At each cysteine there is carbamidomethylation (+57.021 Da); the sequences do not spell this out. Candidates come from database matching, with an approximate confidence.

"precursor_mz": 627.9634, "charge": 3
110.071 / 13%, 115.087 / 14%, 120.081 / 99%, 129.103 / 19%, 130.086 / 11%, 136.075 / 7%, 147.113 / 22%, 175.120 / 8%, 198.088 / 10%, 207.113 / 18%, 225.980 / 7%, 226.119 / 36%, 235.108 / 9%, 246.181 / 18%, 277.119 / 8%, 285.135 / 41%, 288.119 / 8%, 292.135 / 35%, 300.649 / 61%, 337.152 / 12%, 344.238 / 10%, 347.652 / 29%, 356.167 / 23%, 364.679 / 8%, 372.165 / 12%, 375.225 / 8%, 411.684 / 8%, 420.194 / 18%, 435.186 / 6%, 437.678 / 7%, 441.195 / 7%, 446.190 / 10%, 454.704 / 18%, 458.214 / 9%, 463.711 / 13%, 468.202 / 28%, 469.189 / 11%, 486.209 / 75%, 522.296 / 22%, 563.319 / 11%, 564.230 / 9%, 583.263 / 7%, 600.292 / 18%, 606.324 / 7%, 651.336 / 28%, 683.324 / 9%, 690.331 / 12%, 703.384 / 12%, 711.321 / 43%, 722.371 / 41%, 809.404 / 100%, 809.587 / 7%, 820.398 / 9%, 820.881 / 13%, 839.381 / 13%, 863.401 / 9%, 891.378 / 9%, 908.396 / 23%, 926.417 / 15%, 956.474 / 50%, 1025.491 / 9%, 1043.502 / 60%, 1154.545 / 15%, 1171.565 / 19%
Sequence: FHSNPQQSFSAEFEVK (prob. 0.99)
Calculated monoisotopic mass: 1880.8693 Da
Error: -0.5 ppm
Cleavages seen: 14 of 15
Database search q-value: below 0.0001
Observed mass: 1880.868 Da
Labelled peaks: 110.07 -> immonium H, 120.08 -> immonium F, 129.10 -> y1-H2O, 130.09 -> y1-NH3, 147.11 -> y1, 207.11 -> int. SF-CO, 226.12 -> int. PQ, 235.11 -> int. SF, 246.18 -> y2, 277.12 -> int. EF, 285.14 -> b2, 288.12 -> int. SAE, 292.14 -> b5++, 347.65 -> b6-NH3++, 356.17 -> b6++, 372.17 -> b3, 375.23 -> y3, 411.68 -> b7-NH3++, 420.19 -> b7++, 435.19 -> int. FSAE, 454.70 -> b8-H2O++, 458.21 -> a4, 463.71 -> b8++, 468.20 -> b4-H2O, 486.21 -> b4, 522.30 -> y4, 583.26 -> b5, 651.34 -> y5, 683.32 -> a6, 690.33 -> y12-NH3++, 711.32 -> b6, 722.37 -> y6, 809.40 -> y7, 839.38 -> b7, 908.40 -> b8-H2O, 926.42 -> b8, 956.47 -> y8, 1025.49 -> y9-H2O, 1043.50 -> y9, 1154.55 -> y10-NH3, 1171.57 -> y10

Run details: The specimen is from Scophthalmus maximus. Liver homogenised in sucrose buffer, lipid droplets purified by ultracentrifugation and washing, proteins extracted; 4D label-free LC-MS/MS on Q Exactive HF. Experimental condition: material: liver lipid droplets; time: 48 hours post-injection; treatment: PBS injection (control). Proteolysis: trypsin. Fragment spectra were generated by HCD and measured on Q Exactive HF.